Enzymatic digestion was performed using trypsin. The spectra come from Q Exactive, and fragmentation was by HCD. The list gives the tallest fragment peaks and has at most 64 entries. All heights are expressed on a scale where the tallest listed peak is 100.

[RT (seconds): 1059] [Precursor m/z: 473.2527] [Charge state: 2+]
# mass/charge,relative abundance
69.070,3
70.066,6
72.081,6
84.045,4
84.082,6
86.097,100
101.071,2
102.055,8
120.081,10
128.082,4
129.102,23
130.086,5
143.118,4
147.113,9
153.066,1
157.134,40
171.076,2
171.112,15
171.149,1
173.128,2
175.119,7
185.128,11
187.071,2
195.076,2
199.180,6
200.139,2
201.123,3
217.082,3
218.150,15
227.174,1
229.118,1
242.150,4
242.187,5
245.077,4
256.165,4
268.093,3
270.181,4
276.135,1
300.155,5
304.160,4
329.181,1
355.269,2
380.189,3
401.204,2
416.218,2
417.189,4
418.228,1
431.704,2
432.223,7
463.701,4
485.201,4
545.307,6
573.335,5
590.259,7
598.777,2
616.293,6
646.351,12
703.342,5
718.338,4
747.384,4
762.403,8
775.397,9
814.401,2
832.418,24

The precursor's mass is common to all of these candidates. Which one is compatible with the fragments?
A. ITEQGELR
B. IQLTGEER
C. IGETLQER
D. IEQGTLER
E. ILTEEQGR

IGETLQER, listed as C.

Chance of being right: 99%
Peak identities:
175.119 → y1
304.160 → y2
432.223 → y3
545.307 → y4
646.351 → y5
775.397 → y6
832.418 → y7
171.112 → b2
300.155 → b3
401.204 → b4
814.401 → y7-H2O
143.118 → a2
187.071 → int. GE
242.150 → int. LQ
84.045 → imm(E-H2O)
86.097 → imm(L/I)
101.071 → imm(Q)
102.055 → imm(E)